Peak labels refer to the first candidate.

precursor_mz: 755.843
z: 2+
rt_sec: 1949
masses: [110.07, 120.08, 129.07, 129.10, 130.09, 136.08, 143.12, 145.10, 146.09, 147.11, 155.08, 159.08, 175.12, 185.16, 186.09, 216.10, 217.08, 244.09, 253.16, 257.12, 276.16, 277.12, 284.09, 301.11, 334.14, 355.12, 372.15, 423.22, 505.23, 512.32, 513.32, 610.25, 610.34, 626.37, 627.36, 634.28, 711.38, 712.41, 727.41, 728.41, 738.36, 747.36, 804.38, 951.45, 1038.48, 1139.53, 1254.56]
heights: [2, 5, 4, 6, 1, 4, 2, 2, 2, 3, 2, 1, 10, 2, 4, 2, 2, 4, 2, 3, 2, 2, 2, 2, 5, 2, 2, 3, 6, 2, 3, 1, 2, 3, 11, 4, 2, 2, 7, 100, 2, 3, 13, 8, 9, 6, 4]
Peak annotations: imm F = 120.08, b(2) = 129.07, y(1) = 175.12, b(3) = 257.12, internal GQD = 301.11, b(4)-NH3 = 355.12, b(4) = 372.15, y(4) = 505.23, y(5) = 634.28, y(6) = 747.36, y(7) = 804.38, y(8) = 951.45, y(9) = 1038.48, y(10) = 1139.53, y(11) = 1254.56
Possible sequences:
1) AGQDTSFGLESQDR (prob. 0.99)
Modifications: none
Monoisotopic mass: 1509.6696 Da
From protein: Alcohol dehydrogenase iron-type/glycerol dehydrogenase GldA domain-containing protein (PTTT1_LOCUS33680, A0A8J9X5E7)
Residues: 232-245
Organism: Phaeodactylum tricornutum
Measured neutral mass: 1509.671 Da
Order taken from the database: A1-G2, S11-D13

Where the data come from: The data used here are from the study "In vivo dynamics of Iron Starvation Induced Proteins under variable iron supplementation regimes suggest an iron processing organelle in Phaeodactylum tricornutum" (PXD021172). Biological source: Phaeodactylum tricornutum. Protease used: trypsin. Analysis was carried out on Q Exactive Plus.